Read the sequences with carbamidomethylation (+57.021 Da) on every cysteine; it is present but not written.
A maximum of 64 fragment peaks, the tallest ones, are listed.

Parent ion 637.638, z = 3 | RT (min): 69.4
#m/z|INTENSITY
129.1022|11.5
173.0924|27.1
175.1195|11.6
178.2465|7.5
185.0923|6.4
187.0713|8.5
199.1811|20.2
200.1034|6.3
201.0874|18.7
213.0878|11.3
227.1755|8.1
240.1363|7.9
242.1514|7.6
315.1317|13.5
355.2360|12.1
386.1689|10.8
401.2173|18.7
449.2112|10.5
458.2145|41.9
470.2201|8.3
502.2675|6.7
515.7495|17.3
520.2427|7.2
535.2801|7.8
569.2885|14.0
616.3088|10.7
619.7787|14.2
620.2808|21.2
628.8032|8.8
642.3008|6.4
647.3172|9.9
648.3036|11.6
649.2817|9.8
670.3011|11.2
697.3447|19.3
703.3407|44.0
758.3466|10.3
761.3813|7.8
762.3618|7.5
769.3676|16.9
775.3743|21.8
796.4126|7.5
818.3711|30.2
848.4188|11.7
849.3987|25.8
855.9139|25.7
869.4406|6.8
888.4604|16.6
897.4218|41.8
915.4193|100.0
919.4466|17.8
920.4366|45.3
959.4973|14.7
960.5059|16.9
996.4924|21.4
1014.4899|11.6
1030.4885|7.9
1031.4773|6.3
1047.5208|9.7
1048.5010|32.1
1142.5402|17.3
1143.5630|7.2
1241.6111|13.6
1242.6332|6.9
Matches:
1. AEFNAHVQVPDSNTPER 99%
Formula: C81H123N25O29
Share of listed intensity explained: 54%
Cleavages seen: 12 of 16
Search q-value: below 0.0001
From protein: Heterogeneous nuclear ribonucleoprotein K homolog (hrpk-1, P91277)
Location: 77-93
Organism: Caenorhabditis elegans
Peak annotations: 915.42 is y8; 920.44 is y16++; 703.34 is y6; 458.21 is y8++; 897.42 is b8; 818.37 is y7; 173.09 is a2; 855.91 is y15++; 996.49 is b9; 201.09 is b2; 401.22 is y3; 1142.54 is y10; 769.37 is b7; 1241.61 is y11; 175.12 is y1; 648.30 is b12++; 1014.49 is y9; 213.09 is internal PD; 670.30 is b6; 616.31 is y5; 449.21 is b8++; 502.27 is y4; 185.09 is internal PD-CO; 642.30 is a6

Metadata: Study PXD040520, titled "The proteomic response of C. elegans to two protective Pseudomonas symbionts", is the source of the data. In terms of species, the sample is from Caenorhabditis elegans. Sample details: material: whole body; genotype: wild type; treatment: Escherichia coli OP50 (control); time: 12 h post L4 (young adult); medium: peptone-free medium plates. Digested with trypsin. Spectra from Orbitrap Fusion Lumos, fragmentation method HCD.